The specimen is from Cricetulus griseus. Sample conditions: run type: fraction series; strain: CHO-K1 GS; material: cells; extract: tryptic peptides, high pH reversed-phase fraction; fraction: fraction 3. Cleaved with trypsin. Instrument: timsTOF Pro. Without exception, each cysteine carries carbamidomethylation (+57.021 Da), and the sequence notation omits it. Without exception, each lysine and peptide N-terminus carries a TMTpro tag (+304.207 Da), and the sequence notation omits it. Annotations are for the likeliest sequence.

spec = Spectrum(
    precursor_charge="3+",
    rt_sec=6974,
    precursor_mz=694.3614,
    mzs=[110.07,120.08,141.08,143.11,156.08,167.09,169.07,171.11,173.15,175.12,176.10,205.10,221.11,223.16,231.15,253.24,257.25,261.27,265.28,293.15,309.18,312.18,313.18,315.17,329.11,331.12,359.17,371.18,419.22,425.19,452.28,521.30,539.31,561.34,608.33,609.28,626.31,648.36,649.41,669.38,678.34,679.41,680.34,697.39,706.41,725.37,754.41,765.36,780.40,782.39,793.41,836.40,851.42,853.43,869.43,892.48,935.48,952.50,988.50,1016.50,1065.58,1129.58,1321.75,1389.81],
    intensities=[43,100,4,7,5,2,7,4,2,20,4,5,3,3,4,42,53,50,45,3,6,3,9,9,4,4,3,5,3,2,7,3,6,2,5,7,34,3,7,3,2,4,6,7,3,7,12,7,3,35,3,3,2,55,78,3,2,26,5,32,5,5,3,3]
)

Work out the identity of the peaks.
immonium H = 110.07, immonium F = 120.08, internal VA = 171.11, y1+ = 175.12, y2+ = 312.18, b1+ = 452.28, b2-H2O+ = 521.30, b2+ = 539.31, b3-H2O+ = 608.33, y5-NH3+ = 609.28, b4+ = 697.39, y6+ = 725.37, b5+ = 754.41, y7-NH3+ = 765.36, y7+ = 782.39, y8-NH3+ = 836.40, b6-H2O+ = 851.42, y8+ = 853.43, b6+ = 869.43, y9-NH3+ = 935.48, y9+ = 952.50, b7+ = 1016.50, y10+ = 1065.58, b8+ = 1129.58

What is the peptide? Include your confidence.
FSSAGDFLVAGVGQEHR
Probability correct: 0.99

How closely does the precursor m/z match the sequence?
The m/z calculates to 694.3627, so the error is -1.9 ppm.